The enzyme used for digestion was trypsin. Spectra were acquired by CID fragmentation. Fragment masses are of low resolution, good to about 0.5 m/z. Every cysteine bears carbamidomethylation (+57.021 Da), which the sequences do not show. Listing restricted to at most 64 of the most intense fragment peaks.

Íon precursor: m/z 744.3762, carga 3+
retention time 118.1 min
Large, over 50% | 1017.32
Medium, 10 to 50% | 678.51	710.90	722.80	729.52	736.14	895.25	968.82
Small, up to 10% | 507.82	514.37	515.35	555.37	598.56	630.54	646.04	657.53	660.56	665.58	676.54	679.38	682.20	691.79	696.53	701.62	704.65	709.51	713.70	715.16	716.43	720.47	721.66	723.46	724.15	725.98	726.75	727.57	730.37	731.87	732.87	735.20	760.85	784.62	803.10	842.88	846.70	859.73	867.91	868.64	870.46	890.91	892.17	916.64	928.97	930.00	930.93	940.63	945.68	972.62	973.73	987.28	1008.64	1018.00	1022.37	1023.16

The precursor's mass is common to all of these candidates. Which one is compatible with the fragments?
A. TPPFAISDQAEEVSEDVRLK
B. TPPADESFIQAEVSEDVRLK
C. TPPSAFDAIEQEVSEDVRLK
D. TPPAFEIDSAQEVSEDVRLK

A fits best. Counting the matched b and y ions gives 11 for A, 6 for B, 8 for C and 8 for D.

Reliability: high
Annotated peaks:
  515.35 y4
  678.51 y18^3
  710.90 y19^3
  803.10 y14^2
  859.73 y15^2
  895.25 y16^2
  968.82 y17^2
  1017.32 y18^2